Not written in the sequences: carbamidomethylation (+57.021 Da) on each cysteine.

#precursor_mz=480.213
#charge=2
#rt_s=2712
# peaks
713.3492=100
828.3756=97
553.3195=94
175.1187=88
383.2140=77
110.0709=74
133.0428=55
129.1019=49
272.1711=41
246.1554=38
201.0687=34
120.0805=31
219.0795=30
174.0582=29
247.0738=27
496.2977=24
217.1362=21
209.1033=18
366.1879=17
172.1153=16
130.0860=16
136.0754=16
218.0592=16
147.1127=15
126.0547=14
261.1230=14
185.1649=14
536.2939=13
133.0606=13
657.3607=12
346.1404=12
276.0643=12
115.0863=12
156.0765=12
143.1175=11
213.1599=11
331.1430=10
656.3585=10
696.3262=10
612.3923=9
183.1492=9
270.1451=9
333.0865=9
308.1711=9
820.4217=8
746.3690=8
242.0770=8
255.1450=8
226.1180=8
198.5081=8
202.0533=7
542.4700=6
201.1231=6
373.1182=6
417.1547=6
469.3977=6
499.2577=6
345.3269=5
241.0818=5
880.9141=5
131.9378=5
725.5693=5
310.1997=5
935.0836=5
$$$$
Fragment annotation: [(110.0709, "imm(H)"), (133.0428, "imm(C(cam))"), (175.1187, "y_1"), (209.1033, "int. HA"), (218.0592, "int. CG"), (219.0795, "a_2"), (246.1554, "y_2"), (247.0738, "b_2"), (276.0643, "int. DC"), (308.1711, "int. GIH"), (331.1430, "int. CGI"), (333.0865, "int. DCG"), (366.1879, "y_3-NH3"), (383.2140, "y_3"), (496.2977, "y_4"), (536.2939, "y_5-NH3"), (553.3195, "y_5"), (696.3262, "y_6-NH3"), (713.3492, "y_6"), (828.3756, "y_7")]
Top hit: MDCGIHAR
Assignment confidence: 99%
PTMs: only the fixed ones; Chemical formula: C37H62N14O12S2; Cleavages seen: 7 of 7; From protein: Carboxypeptidase O (CPO, Q8IVL8); Position in protein: 103-110; Residues whose order the peaks leave open: none

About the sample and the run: Sampled organism(s): Homo sapiens. Experimental condition: clinical group: histologically normal; time: adult; material: rectum; extract: basic reversed-phase peptide fractionation; method: basic reversed-phase fractionation, LTQ Orbitrap Elite; fraction: 18. Fragmentation | HCD.